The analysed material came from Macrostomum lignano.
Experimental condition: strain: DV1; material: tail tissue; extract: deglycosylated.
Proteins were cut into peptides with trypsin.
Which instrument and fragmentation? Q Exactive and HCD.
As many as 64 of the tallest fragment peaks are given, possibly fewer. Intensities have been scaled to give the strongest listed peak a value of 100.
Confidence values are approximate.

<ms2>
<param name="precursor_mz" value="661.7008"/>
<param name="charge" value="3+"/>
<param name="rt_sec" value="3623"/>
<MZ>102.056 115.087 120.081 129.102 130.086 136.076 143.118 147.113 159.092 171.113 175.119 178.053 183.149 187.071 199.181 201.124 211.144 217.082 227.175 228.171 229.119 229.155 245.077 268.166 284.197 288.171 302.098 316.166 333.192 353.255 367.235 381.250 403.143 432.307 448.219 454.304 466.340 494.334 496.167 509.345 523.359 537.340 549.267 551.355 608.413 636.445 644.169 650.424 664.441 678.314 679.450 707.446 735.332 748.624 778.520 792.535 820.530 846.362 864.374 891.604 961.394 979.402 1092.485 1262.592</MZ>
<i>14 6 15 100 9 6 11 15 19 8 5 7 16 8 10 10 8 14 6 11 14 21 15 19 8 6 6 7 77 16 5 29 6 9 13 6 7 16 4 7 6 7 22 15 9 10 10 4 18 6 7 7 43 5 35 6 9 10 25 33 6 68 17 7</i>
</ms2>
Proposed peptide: VKPLGLLGLIDEGETDWK [0.99]
Modified residues: none
Formula: C91H147N21O28
Matched intensity: 76%
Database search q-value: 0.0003
Precursor neutral mass: 1982.081 Da
Stretches of unproven order: V1-K2, P3-L6
Assigned peaks: 102.056 [E immonium]; 129.102 [y(1)-H2O+]; 130.086 [y(1)-NH3+]; 143.118 [LG-CO internal]; 147.113 [y(1)+]; 159.092 [W immonium]; 171.113 [LG internal]; 187.071 [EG internal]; 199.181 [LL-CO internal]; 201.124 [ID-CO internal]; 211.144 [b(2)-NH3+]; 217.082 [TD internal]; 227.175 [LL internal]; 228.171 [b(2)+]; 229.119 [ID internal]; 245.077 [DE internal]; 268.166 [PLG internal]; 284.197 [LGL internal]; 302.098 [DEG internal]; 316.166 [y(2)-NH3+]; 333.192 [y(2)+]; 381.250 [b(8)-NH3++]; 448.219 [y(3)+]; 494.334 [b(10)-NH3++]; 549.267 [y(4)+]; 551.355 [b(11)-H2O++]; 608.413 [b(6)+]; 678.314 [y(5)+]; 735.332 [y(6)+]; 778.520 [b(8)+]; 846.362 [y(7)-H2O+]; 864.374 [y(7)+]; 891.604 [b(9)+]; 961.394 [y(8)-H2O+]; 979.402 [y(8)+]; 1092.485 [y(9)+]; 1262.592 [y(11)+]